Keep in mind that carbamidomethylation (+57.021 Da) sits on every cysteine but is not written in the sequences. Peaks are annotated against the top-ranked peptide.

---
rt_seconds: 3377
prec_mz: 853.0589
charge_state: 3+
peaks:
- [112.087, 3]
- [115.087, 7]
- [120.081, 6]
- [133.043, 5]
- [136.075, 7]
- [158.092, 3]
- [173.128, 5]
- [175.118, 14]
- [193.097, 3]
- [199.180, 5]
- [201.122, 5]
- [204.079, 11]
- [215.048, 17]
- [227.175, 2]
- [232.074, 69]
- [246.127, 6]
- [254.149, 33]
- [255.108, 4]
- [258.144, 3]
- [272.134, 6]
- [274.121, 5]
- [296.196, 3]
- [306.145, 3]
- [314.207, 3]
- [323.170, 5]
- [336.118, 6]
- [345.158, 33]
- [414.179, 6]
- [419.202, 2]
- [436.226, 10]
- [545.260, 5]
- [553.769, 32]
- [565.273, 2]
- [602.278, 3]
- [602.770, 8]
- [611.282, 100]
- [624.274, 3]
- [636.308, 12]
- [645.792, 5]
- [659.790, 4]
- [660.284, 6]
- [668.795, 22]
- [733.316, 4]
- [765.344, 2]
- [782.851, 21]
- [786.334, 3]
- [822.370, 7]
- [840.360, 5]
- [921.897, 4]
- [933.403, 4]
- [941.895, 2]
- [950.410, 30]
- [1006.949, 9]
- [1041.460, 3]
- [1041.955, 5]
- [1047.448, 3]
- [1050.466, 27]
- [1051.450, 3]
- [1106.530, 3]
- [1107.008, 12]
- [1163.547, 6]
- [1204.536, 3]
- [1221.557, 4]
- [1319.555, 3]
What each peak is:
175.118,y1
436.226,y3
565.273,y4
636.308,y5
765.344,y6
822.370,y7
1106.530,y9
553.769,y9++
1221.557,y10
611.282,y10++
668.795,y11++
733.316,y12++
782.851,y13++
840.360,y14++
921.897,y15++
950.410,y16++
1006.949,y17++
1050.466,y18++
1107.008,y19++
1163.547,y20++
232.074,b2
345.158,b3
158.092,y1-NH3
272.134,y2-NH3
419.202,y3-NH3
933.403,y8-NH3
545.260,y9-NH3++
1204.536,y10-NH3
602.278,y10-H2O++
602.770,y10-NH3++
1319.555,y11-NH3
659.790,y11-H2O++
660.284,y11-NH3++
941.895,y16-NH3++
1041.460,y18-H2O++
1041.955,y18-NH3++
204.079,a2
173.128,int(IS-CO)
199.180,int(LI-CO)
201.122,int(IS)
227.175,int(LI)
246.127,int(CL-CO)
258.144,int(SLG)
274.121,int(CL)
296.196,int(LIS-H2O)
314.207,int(LIS)
336.118,int(GYD)
112.087,imm. R-NH3
120.081,imm. F
133.043,imm. C(cam)
136.075,imm. Y
Possible peptides:
1) ACLISLGYDVEN(+0.98)DRQGEAEFNR (confidence 0.99)
Modified residues: deamidation on N12; Elemental formula: C107H165N31O40S; Theoretical neutral mass: 2556.1551 Da; Precursor mass error: -0.1 ppm; Intensity explained: 85%; Precursor neutral mass: 2556.155 Da; Order taken from the database: A1-C2, R14-Q15, F20-N21

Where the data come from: The material is from Homo sapiens. Experimental condition: strain: SW480; material: cells; health: colon carcinoma; treatment: KP1339; extract: cytoplasmic fraction; method: Q Exactive shotgun proteomics. Protease used: trypsin. Fragmentation = HCD.